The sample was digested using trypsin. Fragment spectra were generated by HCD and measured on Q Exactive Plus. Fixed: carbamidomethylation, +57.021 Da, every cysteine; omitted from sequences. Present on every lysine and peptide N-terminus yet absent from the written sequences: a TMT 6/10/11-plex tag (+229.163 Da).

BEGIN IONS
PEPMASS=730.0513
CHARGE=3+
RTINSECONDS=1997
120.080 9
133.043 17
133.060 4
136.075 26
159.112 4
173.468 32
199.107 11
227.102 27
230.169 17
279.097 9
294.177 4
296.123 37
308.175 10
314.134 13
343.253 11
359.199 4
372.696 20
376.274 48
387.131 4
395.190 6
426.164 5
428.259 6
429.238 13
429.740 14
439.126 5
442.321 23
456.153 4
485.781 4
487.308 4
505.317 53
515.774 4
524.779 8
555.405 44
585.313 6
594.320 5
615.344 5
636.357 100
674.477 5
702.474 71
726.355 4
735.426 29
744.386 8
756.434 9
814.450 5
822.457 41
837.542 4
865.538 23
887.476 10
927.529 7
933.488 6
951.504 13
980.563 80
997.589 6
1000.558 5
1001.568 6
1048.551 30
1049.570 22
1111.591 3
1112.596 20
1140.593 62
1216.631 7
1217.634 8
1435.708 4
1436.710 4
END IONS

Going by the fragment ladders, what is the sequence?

Precursor m/z 730.0513 at 3+ works out to 2187.132 Da neutral mass.

y-ion series, C-terminus onward, starting at 19.018 (water plus a proton):
y1 376.274: +357.256 = K(+229.16)
y2 505.317: +129.043 = E
y3 636.357: +131.040 = M
y4 735.426: +99.069 = V
y5 822.457: +87.031 = S
y6 951.504: +129.047 = E
y7 1048.551: +97.047 = P
End of the y ladder to MH+: 1139.59 = an unread stretch

From a start of one proton (1.007), the b ions read from the N-terminal end:
b1 343.253: +342.246 = L/I with the terminal +229.16
b2 442.321: +99.068 = V
b3 555.405: +113.084 = L/I
b4 702.474: +147.069 = F
b5 865.538: +163.064 = Y
b6 980.563: +115.025 = D
b7 1140.593: +160.030 = C(+57.02)

Calculated mass 2187.136 Da; matched peptide LVLFYDCPESVMEK. Caveat: nothing in these steps tells L from I.

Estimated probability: 99%
Peak assignments: y1 376.274 | y2 505.317 | y3 636.357 | y4 735.426 | y5 822.457 | y6 951.504 | y7 1048.551 | y7^2 524.779 | b1 343.253 | b2 442.321 | b3 555.405 | b4 702.474 | b5 865.538 | b6 980.563 | b7 1140.593 | y2-H2O 487.308 | y6-H2O 933.488 | y7-H2O^2 515.774 | b10-H2O 1435.708 | a4 674.477 | a5 837.542 | a7 1112.596 | PE-CO internal 199.107 | PE internal 227.102 | YD internal 279.097 | PES-H2O internal 296.123 | PES internal 314.134 | CPE internal 387.131 | FYD internal 426.164 | YDC internal 439.126 | imm(F) 120.080 | imm(C(cam)) 133.043 | imm(Y) 136.075 | intact tag 230.169 | b10-H2O M+1 1436.710
Apparently also in the isolation window: FTHELLSELMTQVGPVR, 3+, precursor 729.40. Ions: y4 428.259 | b3 615.344 | b4 744.386 | y7 756.434 | y8 887.476 | y9 1000.558 | y11 1216.631